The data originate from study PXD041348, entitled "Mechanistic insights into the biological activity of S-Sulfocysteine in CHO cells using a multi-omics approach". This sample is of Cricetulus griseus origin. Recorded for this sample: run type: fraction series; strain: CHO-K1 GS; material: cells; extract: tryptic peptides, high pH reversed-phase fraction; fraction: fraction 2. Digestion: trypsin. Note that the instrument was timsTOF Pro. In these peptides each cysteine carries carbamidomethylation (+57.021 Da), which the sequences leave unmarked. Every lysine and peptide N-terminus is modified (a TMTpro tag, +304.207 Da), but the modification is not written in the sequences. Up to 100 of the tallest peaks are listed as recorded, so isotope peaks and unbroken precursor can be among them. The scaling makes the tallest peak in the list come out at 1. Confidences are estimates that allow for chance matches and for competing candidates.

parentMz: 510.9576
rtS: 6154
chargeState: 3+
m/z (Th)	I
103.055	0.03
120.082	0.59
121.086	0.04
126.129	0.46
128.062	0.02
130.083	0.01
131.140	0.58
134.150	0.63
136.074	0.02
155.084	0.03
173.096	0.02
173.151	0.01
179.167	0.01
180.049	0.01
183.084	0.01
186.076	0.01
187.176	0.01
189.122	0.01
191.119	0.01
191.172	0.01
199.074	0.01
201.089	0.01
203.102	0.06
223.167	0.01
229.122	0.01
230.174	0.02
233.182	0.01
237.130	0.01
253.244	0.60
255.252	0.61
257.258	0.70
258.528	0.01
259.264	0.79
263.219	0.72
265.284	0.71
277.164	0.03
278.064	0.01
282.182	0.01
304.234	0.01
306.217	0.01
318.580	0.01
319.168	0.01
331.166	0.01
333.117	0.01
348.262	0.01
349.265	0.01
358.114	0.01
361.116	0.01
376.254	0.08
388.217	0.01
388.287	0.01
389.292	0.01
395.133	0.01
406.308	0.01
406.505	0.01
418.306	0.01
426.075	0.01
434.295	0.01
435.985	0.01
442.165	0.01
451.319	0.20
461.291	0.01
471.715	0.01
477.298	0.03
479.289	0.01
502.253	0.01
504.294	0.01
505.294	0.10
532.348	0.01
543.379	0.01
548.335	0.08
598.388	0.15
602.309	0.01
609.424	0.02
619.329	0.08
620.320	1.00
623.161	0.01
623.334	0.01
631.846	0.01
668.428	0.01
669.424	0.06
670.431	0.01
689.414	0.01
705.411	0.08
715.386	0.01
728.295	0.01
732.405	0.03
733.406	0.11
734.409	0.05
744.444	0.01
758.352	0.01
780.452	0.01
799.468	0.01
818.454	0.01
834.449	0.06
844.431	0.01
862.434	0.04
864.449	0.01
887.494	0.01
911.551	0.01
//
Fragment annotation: 451.319 -> y1; 598.388 -> y2; 669.424 -> y3; 911.551 -> y5; 376.254 -> b1; 505.294 -> b2; 620.320 -> b3; 733.406 -> b4; 434.295 -> y1-NH3; 780.452 -> y4-H2O; 602.309 -> b3-H2O; 844.431 -> b5-H2O; 477.298 -> a2; 705.411 -> a4; 120.082 -> Imm-F; 126.129 -> reporter ion; 131.140 -> reporter ion; 134.150 -> reporter ion; 121.086 -> Imm-F isotope; 670.431 -> y3 isotope; 734.409 -> b4 isotope
Sequence: AEDIEAFK, probability 0.99
Chemical formula: C57[13C]14H113N11[15N]4O21; Calculated monoisotopic mass: 1529.8587 Da; Mass error: -5.0 ppm; Explained intensity: 45%; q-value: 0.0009; Neutral mass: 1529.851 Da; Order not shown by the fragments: none